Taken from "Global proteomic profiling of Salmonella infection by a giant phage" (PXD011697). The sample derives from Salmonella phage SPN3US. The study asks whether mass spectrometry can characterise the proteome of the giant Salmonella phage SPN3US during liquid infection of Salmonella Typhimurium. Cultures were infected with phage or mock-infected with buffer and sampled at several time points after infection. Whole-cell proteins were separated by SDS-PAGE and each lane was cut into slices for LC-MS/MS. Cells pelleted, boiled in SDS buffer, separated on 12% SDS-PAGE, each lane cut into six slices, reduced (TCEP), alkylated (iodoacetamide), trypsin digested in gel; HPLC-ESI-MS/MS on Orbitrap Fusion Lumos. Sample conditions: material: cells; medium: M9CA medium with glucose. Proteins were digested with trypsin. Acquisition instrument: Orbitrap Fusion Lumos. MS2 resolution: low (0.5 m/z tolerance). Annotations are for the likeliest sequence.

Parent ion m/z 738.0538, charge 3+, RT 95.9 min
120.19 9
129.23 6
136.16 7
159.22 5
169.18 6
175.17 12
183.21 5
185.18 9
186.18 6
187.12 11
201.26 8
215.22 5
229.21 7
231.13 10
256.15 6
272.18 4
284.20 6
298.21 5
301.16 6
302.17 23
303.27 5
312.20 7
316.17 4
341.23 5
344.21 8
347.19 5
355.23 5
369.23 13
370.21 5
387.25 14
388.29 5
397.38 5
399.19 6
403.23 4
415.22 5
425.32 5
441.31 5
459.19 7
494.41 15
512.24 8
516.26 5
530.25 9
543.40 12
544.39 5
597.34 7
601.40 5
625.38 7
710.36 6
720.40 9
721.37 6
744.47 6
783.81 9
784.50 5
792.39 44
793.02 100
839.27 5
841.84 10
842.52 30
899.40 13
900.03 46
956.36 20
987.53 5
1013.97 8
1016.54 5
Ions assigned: y1 +R = 175.17, y4 +VLR = 543.40, y8 = 987.53, y8++ = 494.41, y14++ = 792.39, y15++ +V = 841.84, y16++ +D = 899.40, y17++ +I = 956.36, b2 +AN[Deamidated] = 187.12, b3 +D = 302.17, b4 +I = 415.22, b5 +D = 530.25, b2-H2O = 169.18, b3-H2O = 284.20, b5-H2O = 512.24, a4 = 387.25, y4 13C = 544.39
Likeliest peptide: AN[Deamidated]DIDVPSALIDSEIDVLRR (more likely than not, 80%) / something else (less likely, 20%)
Precursor neutral mass: 2211.140 Da